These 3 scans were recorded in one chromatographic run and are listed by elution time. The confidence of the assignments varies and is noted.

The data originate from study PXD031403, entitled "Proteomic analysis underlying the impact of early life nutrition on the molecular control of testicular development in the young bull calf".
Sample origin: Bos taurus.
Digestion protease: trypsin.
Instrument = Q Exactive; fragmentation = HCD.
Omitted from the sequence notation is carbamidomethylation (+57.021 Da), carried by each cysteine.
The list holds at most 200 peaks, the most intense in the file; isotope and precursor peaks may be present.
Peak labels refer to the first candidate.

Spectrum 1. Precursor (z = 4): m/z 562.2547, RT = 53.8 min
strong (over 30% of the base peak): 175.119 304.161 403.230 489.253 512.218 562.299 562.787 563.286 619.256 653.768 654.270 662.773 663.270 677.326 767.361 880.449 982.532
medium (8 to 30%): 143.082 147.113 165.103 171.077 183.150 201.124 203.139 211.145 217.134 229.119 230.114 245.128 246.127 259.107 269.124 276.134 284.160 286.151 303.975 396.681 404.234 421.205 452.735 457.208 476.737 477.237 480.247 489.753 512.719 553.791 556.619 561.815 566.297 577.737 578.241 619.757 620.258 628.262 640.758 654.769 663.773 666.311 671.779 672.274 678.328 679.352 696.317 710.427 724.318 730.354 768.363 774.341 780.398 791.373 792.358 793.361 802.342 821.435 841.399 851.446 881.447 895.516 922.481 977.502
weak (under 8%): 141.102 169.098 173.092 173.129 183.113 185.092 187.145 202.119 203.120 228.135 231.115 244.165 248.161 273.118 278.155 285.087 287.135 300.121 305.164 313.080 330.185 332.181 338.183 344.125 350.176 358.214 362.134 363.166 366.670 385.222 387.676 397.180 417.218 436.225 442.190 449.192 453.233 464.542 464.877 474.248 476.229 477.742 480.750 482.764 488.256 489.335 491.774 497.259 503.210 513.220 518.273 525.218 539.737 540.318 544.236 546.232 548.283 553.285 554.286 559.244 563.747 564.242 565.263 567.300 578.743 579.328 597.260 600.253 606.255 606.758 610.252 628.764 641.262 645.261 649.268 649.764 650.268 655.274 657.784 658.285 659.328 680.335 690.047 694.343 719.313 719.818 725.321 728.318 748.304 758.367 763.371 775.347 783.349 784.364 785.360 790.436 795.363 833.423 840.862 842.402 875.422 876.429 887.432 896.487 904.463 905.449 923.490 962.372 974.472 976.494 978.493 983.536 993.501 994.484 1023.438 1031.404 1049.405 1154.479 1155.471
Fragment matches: 173.129 int(SL-CO), 175.119 y1, 183.113 int(SL-H2O), 185.092 int(PS), 201.124 int(SL), 202.119 y3 2+, 229.119 int(VE), 259.107 b2-NH3, 276.134 b2, 286.151 y2-H2O, 287.135 y2-NH3, 300.121 int(PSD), 304.161 y2, 305.164 y2 iso1, 363.166 b3, 385.222 y3-H2O, 387.676 y6-NH3 2+, 403.230 y3, 404.234 y3 iso1, 449.192 int(SSHH), 452.735 y7 2+, 453.233 y7 2+ iso1, 503.210 b9-H2O 2+, 512.218 b9 2+, 512.719 b9 2+ iso1, 513.220 b9 2+ iso2, 548.283 y4-H2O, 566.297 y4, 567.300 y4 iso1, 577.737 b10 2+, 578.241 b10 2+ iso1, 578.743 b10 2+ iso2, 619.256 b11-H2O 2+, 619.757 b11-H2O 2+ iso1, 620.258 b11-H2O 2+ iso2, 628.262 b11 2+, 628.764 b11 2+ iso1, 662.773 b12-H2O 2+, 663.270 b12-H2O 2+ iso1, 663.773 b12-H2O 2+ iso2, 671.779 b12 2+, 677.326 y5-NH3, 678.328 y5-NH3 iso1, 694.343 y5, 719.313 b13-H2O 2+, 719.818 b13-H2O 2+ iso1, 724.318 b6, 725.321 b6 iso1, 728.318 b13 2+, 774.341 y6-NH3, 775.347 y6-NH3 iso1, 791.373 y6, 840.862 b15 2+, 887.432 y7-NH3, 904.463 y7, 974.472 y8-NH3, 1023.438 b9, 1154.479 b10
Top candidate: FQSSHHPSDMTSLD(-18.01)QYVER - 85%

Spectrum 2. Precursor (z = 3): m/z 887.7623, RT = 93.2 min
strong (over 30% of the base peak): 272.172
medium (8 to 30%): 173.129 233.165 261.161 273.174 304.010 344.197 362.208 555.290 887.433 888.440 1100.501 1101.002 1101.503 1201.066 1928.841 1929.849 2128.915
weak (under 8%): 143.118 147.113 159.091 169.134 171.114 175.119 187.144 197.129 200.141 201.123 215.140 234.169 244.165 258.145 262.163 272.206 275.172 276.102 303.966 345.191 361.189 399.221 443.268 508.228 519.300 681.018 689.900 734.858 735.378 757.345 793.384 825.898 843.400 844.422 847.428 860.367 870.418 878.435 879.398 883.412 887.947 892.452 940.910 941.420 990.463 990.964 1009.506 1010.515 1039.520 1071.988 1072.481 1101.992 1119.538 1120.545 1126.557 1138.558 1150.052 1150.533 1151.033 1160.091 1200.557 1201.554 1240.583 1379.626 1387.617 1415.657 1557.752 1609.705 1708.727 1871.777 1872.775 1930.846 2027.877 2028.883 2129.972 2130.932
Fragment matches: 173.129 int(TV-CO), 175.119 y1, 187.144 int(IT-CO), 197.129 int(IT-H2O), 201.123 int(TV), 215.140 int(IT), 233.165 a2, 234.169 a2 iso1, 258.145 int(TVG), 261.161 b2, 262.163 b2 iso1, 272.172 y2, 273.174 y2 iso1, 344.197 b3-H2O, 362.208 b3, 443.268 b4-H2O, 555.290 y5, 757.345 y7, 825.898 y14 2+, 883.412 y15 2+, 940.910 y16 2+, 941.420 y16 2+ iso1, 990.463 y17 2+, 990.964 y17 2+ iso1, 1071.988 y18 2+, 1072.481 y18 2+ iso1, 1100.501 y19 2+, 1101.002 y19 2+ iso1, 1101.503 y19 2+ iso2, 1150.052 y20 2+, 1200.557 y21 2+, 1201.066 y21 2+ iso1
Top candidate: FITVGYVDDTQFVRFDSDAPDPR selected as M+1 - 99%

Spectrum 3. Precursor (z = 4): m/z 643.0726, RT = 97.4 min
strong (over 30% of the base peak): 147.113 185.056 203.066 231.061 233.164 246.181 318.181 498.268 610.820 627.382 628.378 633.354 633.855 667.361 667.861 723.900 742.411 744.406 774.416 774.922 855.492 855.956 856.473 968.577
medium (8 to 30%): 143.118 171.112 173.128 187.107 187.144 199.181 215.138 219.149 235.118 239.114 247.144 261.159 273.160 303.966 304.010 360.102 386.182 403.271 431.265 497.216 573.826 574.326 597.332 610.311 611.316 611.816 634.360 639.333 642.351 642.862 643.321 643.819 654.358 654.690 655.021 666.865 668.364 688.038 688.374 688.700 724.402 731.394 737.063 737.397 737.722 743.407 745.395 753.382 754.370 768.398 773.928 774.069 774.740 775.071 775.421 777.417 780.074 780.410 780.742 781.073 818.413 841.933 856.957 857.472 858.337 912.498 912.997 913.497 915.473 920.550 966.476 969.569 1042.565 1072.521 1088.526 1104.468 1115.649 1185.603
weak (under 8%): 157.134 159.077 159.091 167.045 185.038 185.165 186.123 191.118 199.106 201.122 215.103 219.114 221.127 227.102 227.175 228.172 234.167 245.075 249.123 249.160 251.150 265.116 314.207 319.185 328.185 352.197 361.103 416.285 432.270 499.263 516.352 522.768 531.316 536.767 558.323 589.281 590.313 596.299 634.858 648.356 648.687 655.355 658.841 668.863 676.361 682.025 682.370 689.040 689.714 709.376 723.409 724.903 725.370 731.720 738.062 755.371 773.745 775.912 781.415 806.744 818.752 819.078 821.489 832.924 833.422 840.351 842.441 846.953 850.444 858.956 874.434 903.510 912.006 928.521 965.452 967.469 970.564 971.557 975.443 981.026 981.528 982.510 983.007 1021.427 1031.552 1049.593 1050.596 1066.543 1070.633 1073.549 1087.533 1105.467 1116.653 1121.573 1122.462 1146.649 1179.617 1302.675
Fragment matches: 147.113 y1, 203.066 a2, 228.172 y2-H2O, 231.061 b2, 246.181 y2, 352.197 int(THL), 360.102 b3, 361.103 b3 iso1, 386.182 int(FTH), 499.263 int(FTHL), 610.820 y10 2+, 611.316 y10 2+ iso1, 611.816 y10 2+ iso2, 639.333 y5, 654.358 y16 3+, 654.690 y16 3+ iso1, 655.021 y16 3+ iso2, 655.355 y16 3+ iso3, 658.841 y11-NH3 2+, 667.361 y11 2+, 667.861 y11 2+ iso1, 668.364 y11 2+ iso2, 668.863 y11 2+ iso3, 688.038 y17 3+, 688.374 y17 3+ iso1, 723.900 y12 2+, 724.402 y12 2+ iso1, 724.903 y12 2+ iso2, 737.063 y18 3+, 737.397 y18 3+ iso1, 753.382 y6, 774.416 y13 2+, 774.922 y13 2+ iso1, 775.421 y13 2+ iso2, 780.074 y19 3+, 780.410 y19 3+ iso1, 780.742 y19 3+ iso2, 781.073 y19 3+ iso3, 818.413 y20 3+, 818.752 y20 3+ iso1, 840.351 b7-H2O, 841.933 b14-H2O 2+, 842.441 b14-H2O 2+ iso1, 846.953 y14-H2O 2+, 855.956 y14 2+, 912.498 y15 2+, 912.997 y15 2+ iso1, 913.497 y15 2+ iso2, 965.452 y8, 981.026 y16 2+, 981.528 y16 2+ iso1, 1021.427 b8, 1031.552 y17 2+, 1088.526 b18-H2O 2+, 1104.468 b9-H2O, 1105.467 b9-H2O iso1, 1121.573 y9, 1122.462 b9
Top candidate: DDEFTHLYTLIVRPN(+0.98)NTYEVK selected as M+1 - 70% / DDEFTHLYTLIVRPNN(+0.98)TYEVK selected as M+1 - 20%